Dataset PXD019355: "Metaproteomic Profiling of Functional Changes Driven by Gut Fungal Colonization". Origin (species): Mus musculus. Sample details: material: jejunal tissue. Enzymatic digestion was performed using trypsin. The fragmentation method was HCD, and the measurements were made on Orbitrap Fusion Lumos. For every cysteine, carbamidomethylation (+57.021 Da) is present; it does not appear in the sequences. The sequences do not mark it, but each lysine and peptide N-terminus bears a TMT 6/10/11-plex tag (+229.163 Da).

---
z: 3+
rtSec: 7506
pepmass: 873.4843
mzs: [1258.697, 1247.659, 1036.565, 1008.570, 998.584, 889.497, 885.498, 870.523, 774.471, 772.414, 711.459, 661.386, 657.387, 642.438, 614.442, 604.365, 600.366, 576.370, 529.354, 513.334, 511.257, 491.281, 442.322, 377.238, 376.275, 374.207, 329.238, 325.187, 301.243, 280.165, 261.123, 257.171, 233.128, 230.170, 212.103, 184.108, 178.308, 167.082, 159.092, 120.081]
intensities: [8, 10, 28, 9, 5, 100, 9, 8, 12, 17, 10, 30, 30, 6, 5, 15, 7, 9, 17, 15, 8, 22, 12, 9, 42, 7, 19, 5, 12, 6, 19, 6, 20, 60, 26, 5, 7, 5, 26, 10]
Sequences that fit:
1. FNLGLDFPNLPYLIDGSHK [0.99]
Mods: only the fixed ones
Formula: C118[13C]8H190N26[15N]2O32
Precursor mass error: +0.0 ppm
Cleavages seen: 16 of 18
Neutral mass: 2617.431 Da
Peak assignments:
  120.08 imm F
  184.11 int(PN-CO)
  212.10 int(PN)
  230.17 tag ion
  233.13 int(PY-CO)
  257.17 y2^2
  261.12 int(PY)
  325.19 int(PNL)
  374.21 int(LPY)
  376.28 y1
  377.24 b1
  491.28 b2
  513.33 y2
  576.37 a3
  600.37 y3
  604.37 b3
  657.39 y4
  661.39 b4
  772.41 y5
  774.47 b5
  885.50 y6
  889.50 b6
  998.58 y7
  1008.57 a7
  1036.57 b7
  1247.66 b9
  1258.70 y9